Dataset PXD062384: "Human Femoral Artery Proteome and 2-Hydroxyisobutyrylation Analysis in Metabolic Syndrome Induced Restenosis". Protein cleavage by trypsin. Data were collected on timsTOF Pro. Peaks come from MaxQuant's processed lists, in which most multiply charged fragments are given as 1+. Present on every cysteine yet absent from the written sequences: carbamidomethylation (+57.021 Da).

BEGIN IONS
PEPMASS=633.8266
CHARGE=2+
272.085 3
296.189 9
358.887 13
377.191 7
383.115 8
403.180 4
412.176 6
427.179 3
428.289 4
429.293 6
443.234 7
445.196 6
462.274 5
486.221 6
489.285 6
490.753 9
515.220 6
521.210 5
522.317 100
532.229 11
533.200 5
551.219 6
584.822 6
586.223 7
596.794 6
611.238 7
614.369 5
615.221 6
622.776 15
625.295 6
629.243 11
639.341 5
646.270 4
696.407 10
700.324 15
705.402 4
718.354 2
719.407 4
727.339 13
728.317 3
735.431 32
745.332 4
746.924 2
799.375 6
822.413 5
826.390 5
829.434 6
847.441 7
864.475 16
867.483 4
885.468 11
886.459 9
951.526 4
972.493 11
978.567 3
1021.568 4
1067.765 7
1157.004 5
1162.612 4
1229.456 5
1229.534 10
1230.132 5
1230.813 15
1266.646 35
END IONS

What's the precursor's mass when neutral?
1265.639 Da. Working: subtract the proton mass 1.00728 from the m/z, then multiply by 2.

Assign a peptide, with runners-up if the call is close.
SSDLENVPHLR
Estimated probability: 99%

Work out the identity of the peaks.
  272.085 b3-H2O
  403.180 b4
  445.196 int SDLE
  489.285 y8 2+
  522.317 y4
  532.229 b5
  629.243 b6-NH3
  646.270 b6
  727.339 b7-H2O
  728.317 b7-NH3
  735.431 y6
  745.332 b7
  847.441 y7-NH3
  864.475 y7
  1266.646 parent

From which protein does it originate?
Prolargin (PRELP, P51888), residues 343 to 353.